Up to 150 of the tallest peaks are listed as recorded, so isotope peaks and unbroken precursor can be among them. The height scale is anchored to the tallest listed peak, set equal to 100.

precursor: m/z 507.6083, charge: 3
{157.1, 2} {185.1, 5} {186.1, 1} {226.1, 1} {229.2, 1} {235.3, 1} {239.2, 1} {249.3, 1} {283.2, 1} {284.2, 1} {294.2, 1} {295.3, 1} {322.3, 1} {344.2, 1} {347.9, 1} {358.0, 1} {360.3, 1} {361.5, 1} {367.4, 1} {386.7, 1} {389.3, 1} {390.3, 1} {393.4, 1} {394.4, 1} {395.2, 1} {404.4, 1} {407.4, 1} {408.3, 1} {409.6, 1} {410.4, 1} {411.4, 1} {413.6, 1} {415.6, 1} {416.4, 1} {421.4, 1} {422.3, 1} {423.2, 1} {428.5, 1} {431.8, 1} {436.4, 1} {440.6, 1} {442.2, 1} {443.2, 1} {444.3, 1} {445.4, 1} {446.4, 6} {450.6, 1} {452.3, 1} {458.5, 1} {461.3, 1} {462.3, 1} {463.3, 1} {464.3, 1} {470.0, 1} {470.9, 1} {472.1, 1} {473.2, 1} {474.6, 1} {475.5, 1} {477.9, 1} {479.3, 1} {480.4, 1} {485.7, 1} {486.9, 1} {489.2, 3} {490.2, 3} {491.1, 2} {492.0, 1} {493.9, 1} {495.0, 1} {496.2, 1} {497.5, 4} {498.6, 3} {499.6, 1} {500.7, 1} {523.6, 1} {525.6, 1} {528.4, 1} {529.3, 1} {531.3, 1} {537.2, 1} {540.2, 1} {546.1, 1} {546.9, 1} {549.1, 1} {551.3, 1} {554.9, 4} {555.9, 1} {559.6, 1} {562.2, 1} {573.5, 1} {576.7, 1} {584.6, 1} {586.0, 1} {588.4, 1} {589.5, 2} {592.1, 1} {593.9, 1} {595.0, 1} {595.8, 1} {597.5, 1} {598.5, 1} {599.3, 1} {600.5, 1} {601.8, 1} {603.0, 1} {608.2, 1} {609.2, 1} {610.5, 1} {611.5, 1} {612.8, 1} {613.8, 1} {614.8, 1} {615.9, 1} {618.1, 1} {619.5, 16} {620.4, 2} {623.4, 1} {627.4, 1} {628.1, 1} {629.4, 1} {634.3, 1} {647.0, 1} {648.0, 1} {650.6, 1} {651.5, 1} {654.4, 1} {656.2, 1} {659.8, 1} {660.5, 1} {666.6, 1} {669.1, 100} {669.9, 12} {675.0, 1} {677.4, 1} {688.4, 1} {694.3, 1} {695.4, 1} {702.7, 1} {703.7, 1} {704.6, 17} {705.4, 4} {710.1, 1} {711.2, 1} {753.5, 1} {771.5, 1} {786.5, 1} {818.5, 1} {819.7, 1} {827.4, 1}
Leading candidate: LAVEDWLYDKLR
Certainty: very likely, 90%
Molecular formula: C71H109N17O20; Monoisotopic mass: 1519.8035 Da; Mass error: -0.3 ppm; Intensity explained: 57%; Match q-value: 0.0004; Observed mass: 1519.803 Da; Order not shown by the fragments: W6-R12
Fragment assignments: y(10)++ = 669.1, y(11)++ = 704.6, y(9)++ = 619.5, y(10)+++ = 446.4, b(2) = 185.1, y(7)++ = 497.5, y(8)++ = 554.9

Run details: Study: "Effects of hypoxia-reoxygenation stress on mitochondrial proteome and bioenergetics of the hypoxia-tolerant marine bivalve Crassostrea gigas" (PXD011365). The sample was obtained from Magallana gigas. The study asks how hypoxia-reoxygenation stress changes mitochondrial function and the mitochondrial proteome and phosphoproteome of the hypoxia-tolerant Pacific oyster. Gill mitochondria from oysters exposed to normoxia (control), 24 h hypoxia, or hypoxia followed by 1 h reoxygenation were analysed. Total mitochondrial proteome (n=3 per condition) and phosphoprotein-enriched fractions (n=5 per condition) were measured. Conditions of this sample: material: gill mitochondria; extract: phosphoprotein-enriched mitochondrial proteins. For digestion, trypsin was used. Fragments were measured at unit resolution, so match them within 0.5 m/z.